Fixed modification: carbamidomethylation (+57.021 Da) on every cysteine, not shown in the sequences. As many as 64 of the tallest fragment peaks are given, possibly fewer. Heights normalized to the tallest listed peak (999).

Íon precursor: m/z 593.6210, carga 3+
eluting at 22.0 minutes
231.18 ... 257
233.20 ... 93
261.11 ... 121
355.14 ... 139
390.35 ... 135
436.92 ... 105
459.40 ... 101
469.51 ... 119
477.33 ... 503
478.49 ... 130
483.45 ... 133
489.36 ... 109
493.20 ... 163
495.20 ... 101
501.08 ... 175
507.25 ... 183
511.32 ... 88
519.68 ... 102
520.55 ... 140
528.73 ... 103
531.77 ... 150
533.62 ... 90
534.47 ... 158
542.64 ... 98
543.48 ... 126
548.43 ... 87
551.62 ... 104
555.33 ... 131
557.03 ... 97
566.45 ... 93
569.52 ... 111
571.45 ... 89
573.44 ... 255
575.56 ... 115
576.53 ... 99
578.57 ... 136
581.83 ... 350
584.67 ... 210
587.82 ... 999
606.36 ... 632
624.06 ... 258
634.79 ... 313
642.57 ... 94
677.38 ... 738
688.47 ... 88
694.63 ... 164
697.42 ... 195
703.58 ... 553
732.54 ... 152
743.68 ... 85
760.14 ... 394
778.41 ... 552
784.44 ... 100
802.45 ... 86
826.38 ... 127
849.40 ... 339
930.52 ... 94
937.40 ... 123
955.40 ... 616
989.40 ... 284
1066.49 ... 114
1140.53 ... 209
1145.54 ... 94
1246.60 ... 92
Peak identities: y(4) (390.35), y(5) (477.33), y(6) (606.36), y(7) (677.38), y(8) (778.41), y(9) (849.40), y(10) 2+ (489.36), y(11) (1140.53), y(12) 2+ (634.79), y(13) 2+ (703.58), y(14) 2+ (760.14), y(14) 3+ (507.25), b(2) (261.11), b(4) (511.32), b(6) (802.45), b(7) (930.52), b(6)-H2O (784.44), b(10)-H2O 2+ (578.57), a(2) (233.20), y(5) 13C (478.49)
Best hit: EMIHKYQATAESSGAR
Est. probability: 99%
PTMs: none; Molecular formula: C74H119N23O26S; Calculated monoisotopic mass: 1777.8417 Da; Bonds covered: 11 of 15; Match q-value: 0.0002; Measured neutral mass: 1777.841 Da; Residues whose order the peaks leave open: E1-M2, S13-R16

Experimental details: Experimental condition: run type: fraction series; organism: Candidatus Nanohaloarchaeum antarcticus with Halorubrum lacusprofundi (enrichment co-culture); material: cells (whole cell protein extract); extract: SDS-PAGE gel slice, in-gel trypsin digest; fraction: gel slice below 52 kDa. Cleavage enzyme: trypsin. Instrument | Orbitrap Fusion Lumos. Fragment masses are of low resolution, good to about 0.5 m/z.